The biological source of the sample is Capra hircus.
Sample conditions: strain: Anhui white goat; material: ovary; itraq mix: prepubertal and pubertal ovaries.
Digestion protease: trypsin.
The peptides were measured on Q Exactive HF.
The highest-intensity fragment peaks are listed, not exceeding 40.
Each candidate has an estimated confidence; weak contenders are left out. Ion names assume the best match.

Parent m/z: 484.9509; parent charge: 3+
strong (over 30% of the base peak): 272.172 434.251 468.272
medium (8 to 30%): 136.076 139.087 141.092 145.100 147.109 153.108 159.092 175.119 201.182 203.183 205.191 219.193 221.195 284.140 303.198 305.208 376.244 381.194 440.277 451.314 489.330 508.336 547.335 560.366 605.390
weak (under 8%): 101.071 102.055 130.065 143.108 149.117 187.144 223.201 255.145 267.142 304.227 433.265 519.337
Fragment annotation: 136.076 is imm Y; 159.092 is imm W; 303.198 is y3^2+; 305.208 is whole tag; 440.277 is a1; 451.314 is y1; 468.272 is b1; 508.336 is y2; 605.390 is y3
Best candidate: [+304.2054]-YPPWPGK[+304.2054] (0.90)
Modifications: an iTRAQ 8-plex tag on the N-terminus and an iTRAQ 8-plex tag on K7 | Chemical formula: C57[13C]14H105N15[15N]2O15 | Calculated monoisotopic mass: 1451.8386 Da | Source protein: Cytokine-like nuclear factor N-PAC (GLYR1, A0A8C2QY60) | Species: Capra hircus | Observed mass: 1451.831 Da | Residues the ladder does not order: P2-W4